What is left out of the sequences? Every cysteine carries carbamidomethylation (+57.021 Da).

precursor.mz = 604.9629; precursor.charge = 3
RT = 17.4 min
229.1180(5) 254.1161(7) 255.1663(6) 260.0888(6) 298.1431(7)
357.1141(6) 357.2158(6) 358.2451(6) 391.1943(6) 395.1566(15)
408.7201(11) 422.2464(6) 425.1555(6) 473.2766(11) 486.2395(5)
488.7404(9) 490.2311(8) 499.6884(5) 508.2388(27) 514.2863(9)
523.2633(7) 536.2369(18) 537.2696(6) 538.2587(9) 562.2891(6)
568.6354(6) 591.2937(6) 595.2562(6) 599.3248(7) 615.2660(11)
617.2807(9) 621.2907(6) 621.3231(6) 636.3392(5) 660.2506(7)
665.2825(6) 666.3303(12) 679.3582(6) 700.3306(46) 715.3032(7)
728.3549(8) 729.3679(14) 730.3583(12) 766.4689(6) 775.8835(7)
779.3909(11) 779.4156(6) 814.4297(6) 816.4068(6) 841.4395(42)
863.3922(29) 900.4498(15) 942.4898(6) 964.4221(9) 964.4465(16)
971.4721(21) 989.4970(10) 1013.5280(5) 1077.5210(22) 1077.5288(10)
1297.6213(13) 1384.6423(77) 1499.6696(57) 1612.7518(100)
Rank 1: SLIDSGYLTYYDM[Oxidation]KK
Match confidence: firm, 99%
Elemental formula: C82H125N17O27S; Calculated monoisotopic mass: 1811.8652 Da; Error: +0.9 ppm; Explained intensity: 47%; Cleavages seen: 10 of 14; Taxon: Saccharomyces cerevisiae; Measured neutral mass: 1811.867 Da; Stretches of unproven order: S1-L2, G6-Y7, M13-K15
Fragment ions:
- 422.2464: y3
- 537.2696: y4
- 700.3306: y5
- 863.3922: y6
- 964.4465: y7
- 1077.5288: y8
- 1297.6213: y10
- 1384.6423: y11
- 1499.6696: y12
- 1612.7518: y13
- 538.2587: y13+++
- 358.2451: y3-CH4SO
- 900.4498: y7-CH4SO
- 1013.5280: y8-CH4SO
- 229.1180: internal ID
- 260.0888: internal DSG

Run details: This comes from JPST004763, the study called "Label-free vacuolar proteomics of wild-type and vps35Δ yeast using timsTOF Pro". Sample from Saccharomyces cerevisiae. The sample: strain: BY4741; material: isolated vacuoles; genotype: wild type; time: stationary phase. The protease here was trypsin. Spectra from timsTOF Pro.